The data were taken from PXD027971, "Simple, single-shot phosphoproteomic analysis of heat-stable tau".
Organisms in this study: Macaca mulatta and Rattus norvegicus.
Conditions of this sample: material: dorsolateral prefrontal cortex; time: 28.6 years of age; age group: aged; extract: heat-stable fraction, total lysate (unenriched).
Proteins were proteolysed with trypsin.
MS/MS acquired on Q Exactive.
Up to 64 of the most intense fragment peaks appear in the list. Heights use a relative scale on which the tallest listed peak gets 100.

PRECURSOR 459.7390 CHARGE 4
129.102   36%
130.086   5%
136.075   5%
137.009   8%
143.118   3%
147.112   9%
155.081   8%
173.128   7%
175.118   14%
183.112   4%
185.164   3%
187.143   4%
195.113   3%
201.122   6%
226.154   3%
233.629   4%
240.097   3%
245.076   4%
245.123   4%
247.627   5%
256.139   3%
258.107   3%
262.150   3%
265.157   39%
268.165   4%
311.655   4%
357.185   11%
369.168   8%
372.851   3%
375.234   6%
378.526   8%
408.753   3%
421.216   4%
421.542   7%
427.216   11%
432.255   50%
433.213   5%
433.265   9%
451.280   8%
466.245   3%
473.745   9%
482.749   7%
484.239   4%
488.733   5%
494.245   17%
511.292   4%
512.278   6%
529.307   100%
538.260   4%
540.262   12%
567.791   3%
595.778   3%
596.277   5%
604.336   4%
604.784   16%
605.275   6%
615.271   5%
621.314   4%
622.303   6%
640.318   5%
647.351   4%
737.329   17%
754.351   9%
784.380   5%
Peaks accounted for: y1 +R (175.118), y2 +S (262.150), y3 +L (375.234), y4 +G (432.255), y5 +P (529.307), y5^2 (265.157), b3 +RAE (357.185), b4 +H (494.245), b4^2 (247.627), b5 +Q (622.303), b5^2 (311.655), b6 +D (737.329), b6^2 (369.168), b7^2 +K (433.213), b8^2 +V (482.749), b9^2 +D (540.262), b10^2 +E (604.784), y2-NH3 (245.123), y5-H2O (511.292), y5-NH3 (512.278), b5-NH3 (605.275), b8-H2O^2 (473.745), b10-H2O^2 (595.778), b10-NH3^2 (596.277), int PG (155.081), int LS-CO (173.128), int LS-H2O (183.112), int LS (201.122), int DE (245.076), int PGL (268.165)
Ranking:
1. RAEHQDKVDEVPGLSR (0.99)
Monoisotopic mass: 1834.9286 Da; Error: -0.9 ppm; Intensity explained: 66%; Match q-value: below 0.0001; Residues the ladder does not order: R1-E3